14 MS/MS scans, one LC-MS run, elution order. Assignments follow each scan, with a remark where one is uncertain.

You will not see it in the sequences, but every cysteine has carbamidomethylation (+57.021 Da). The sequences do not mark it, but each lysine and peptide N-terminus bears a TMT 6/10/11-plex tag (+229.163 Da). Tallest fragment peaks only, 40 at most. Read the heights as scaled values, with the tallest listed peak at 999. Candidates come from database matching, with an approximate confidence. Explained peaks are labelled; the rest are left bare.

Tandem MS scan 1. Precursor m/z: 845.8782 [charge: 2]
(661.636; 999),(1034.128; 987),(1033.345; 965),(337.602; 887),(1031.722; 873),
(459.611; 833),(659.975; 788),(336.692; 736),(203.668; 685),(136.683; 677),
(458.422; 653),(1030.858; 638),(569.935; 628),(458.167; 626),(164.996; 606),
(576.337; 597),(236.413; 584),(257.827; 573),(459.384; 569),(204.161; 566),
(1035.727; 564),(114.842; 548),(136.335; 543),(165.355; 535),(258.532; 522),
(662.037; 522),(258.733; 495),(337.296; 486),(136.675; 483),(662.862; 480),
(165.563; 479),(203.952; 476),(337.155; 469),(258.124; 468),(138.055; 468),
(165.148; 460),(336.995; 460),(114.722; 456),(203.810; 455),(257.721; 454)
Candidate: not identified

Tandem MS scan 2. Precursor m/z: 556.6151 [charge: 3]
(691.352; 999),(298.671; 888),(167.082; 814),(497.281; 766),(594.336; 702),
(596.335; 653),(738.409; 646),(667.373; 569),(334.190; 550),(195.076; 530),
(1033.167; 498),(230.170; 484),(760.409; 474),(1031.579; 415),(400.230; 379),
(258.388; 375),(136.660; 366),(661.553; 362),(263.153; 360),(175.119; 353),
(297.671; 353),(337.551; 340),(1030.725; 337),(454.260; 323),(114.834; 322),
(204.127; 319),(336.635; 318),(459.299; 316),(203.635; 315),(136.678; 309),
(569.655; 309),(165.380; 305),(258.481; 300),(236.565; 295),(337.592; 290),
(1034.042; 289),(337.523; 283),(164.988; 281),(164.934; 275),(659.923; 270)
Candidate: unassigned

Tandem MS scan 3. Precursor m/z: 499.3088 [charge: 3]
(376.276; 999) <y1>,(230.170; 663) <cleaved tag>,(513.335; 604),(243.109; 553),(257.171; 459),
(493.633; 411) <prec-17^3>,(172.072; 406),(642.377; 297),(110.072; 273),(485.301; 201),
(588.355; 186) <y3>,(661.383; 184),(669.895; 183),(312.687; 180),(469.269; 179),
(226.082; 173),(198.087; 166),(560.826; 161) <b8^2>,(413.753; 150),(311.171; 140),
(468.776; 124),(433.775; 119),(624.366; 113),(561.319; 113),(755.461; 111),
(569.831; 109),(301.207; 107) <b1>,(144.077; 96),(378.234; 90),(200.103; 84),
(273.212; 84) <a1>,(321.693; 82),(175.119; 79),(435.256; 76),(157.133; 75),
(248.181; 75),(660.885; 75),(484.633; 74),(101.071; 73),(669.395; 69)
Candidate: APRPTRPDK
Probability correct: 35%
Runners-up: something unlisted, probability 65%

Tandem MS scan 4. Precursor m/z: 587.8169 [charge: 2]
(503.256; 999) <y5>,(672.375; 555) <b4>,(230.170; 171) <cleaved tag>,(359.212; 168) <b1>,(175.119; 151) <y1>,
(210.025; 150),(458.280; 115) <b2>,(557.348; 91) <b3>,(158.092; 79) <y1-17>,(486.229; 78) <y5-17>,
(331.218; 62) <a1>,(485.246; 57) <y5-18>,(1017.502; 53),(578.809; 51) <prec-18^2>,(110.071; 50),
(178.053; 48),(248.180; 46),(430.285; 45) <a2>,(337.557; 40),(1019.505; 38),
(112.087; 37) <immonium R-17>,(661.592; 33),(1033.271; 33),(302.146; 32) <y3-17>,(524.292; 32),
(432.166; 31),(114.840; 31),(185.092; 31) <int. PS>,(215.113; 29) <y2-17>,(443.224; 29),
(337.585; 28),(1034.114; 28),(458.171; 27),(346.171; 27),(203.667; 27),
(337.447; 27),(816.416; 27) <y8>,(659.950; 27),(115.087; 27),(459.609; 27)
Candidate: EVVDPSSGR
Probability correct: 75%
Runners-up: something unlisted, probability 25%

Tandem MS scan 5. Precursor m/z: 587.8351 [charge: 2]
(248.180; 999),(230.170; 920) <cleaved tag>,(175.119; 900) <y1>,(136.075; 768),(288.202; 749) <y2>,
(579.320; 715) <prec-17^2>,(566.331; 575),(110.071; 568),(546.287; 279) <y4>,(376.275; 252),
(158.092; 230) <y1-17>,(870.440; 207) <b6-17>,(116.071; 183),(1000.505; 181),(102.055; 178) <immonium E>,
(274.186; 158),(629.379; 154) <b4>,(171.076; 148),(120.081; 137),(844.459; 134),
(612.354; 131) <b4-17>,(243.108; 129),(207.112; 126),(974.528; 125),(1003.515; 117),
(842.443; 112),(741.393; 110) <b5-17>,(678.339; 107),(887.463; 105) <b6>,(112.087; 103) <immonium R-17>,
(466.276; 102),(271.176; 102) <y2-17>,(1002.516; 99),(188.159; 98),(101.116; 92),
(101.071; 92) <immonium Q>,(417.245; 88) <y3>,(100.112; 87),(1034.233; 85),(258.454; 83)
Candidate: LSQAEELR
Probability correct: 70%
Runners-up: something unlisted, probability 30%

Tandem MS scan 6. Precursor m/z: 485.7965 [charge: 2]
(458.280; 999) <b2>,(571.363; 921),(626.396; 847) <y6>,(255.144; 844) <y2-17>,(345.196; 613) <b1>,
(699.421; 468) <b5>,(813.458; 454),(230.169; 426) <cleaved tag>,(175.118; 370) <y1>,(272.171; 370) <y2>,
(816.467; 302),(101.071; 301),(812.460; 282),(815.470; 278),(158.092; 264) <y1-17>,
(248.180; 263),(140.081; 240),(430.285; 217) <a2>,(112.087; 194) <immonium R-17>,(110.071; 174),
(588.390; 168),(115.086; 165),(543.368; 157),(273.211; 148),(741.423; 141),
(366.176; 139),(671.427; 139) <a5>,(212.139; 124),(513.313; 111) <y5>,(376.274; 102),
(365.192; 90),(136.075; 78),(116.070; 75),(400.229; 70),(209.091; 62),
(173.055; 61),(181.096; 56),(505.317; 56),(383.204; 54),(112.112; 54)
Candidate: DIGAIPR
Probability correct: 30%
Runners-up: something unlisted, probability 70%

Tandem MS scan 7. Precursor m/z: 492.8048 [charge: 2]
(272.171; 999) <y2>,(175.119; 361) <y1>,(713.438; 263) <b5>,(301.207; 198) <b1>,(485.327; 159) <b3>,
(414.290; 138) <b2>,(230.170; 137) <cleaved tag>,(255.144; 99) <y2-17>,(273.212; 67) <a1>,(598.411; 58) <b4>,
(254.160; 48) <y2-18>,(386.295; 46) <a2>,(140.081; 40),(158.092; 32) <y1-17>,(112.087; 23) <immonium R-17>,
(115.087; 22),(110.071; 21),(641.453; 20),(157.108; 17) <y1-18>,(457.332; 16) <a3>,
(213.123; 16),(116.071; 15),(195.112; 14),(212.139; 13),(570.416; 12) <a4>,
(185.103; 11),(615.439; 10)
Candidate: AIALDPR
Probability correct: 85%
Runners-up: something unlisted, probability 15%
Calculated monoisotopic mass: 983.5967 Da; Mass error: -1.6 ppm; Bonds covered: 6 of 6; Order taken from the database: none

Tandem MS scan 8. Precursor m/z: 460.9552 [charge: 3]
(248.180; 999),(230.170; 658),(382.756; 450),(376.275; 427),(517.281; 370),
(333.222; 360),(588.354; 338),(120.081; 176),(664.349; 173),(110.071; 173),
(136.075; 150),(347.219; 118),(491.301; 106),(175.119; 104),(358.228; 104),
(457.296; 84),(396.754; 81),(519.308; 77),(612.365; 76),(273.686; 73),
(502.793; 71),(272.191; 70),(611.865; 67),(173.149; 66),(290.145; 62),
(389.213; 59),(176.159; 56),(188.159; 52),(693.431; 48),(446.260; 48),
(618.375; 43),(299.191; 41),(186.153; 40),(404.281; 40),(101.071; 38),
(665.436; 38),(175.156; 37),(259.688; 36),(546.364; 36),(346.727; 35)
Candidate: none found

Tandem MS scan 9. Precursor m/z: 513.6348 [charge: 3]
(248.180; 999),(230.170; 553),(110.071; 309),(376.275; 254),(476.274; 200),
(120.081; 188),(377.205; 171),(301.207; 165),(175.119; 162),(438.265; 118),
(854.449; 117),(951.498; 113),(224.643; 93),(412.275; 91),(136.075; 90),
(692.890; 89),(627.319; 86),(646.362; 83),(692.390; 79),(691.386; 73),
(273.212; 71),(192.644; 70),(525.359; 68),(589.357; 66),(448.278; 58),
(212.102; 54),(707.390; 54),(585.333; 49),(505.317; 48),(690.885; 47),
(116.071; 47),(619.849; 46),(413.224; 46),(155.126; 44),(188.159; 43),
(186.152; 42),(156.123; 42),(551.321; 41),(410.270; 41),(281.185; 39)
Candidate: unassigned

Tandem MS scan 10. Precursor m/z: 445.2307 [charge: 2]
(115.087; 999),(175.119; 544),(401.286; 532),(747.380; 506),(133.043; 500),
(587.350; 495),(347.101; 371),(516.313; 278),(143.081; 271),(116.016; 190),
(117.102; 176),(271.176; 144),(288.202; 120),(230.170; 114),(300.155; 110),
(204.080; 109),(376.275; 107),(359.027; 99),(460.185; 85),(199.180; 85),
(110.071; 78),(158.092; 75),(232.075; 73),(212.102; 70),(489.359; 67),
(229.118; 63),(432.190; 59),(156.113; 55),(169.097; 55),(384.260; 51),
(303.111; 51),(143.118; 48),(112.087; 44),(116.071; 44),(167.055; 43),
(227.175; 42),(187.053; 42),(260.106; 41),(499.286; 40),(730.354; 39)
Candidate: unknown

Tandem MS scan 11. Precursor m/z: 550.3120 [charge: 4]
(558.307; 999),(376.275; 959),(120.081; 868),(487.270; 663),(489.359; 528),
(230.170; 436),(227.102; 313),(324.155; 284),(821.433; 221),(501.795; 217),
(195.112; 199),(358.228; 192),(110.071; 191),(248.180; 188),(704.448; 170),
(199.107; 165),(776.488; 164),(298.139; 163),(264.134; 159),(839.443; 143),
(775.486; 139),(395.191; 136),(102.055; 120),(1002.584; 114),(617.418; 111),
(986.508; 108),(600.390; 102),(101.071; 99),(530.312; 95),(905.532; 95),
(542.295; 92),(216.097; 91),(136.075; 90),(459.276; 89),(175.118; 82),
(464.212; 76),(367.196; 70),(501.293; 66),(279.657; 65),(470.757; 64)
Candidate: no reliable match

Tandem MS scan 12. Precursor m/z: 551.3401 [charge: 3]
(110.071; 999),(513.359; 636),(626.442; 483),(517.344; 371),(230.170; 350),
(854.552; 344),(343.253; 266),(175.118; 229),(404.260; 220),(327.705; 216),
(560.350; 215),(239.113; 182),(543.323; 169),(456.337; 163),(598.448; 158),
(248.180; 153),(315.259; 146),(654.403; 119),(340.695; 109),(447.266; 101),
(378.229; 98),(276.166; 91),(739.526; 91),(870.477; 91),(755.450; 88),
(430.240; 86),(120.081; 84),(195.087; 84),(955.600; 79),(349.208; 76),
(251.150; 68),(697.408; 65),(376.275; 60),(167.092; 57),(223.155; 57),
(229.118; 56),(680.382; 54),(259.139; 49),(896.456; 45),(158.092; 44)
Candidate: unknown

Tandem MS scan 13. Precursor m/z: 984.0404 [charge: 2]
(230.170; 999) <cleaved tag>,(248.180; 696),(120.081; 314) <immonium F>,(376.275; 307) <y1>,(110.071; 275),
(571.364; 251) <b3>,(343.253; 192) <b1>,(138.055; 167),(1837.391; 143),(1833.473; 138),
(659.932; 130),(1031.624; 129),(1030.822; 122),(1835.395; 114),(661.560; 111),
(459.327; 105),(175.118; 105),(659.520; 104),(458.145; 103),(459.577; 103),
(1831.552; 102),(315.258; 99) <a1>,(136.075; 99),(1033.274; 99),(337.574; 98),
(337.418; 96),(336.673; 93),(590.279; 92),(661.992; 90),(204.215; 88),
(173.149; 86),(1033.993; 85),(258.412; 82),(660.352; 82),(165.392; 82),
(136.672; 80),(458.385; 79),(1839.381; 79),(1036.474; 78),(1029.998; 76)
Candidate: LLDWLEDAFQMK
Probability correct: 25%
Runners-up: something unlisted, probability 75%

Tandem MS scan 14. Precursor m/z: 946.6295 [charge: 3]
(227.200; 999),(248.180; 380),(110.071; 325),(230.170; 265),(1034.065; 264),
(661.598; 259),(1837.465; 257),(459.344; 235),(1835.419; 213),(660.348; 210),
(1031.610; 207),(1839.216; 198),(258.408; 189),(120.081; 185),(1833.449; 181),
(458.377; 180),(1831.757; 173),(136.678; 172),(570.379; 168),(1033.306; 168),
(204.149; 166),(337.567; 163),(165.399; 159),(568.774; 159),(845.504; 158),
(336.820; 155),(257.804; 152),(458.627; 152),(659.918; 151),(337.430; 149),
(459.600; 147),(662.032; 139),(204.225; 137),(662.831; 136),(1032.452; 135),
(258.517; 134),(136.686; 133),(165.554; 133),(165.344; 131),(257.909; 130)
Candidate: no confident match

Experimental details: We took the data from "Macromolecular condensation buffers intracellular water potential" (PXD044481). The specimen is from Mus musculus. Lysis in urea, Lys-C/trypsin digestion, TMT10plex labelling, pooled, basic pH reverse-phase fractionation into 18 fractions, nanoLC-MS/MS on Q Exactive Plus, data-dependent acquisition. Sample conditions: material: primary lung fibroblasts; tmt channels: control, hypoosmotic, hyperosmotic, low temperature, high temperature (duplicates) mixed in one run. Protein cleavage by trypsin. Fragmentation by HCD.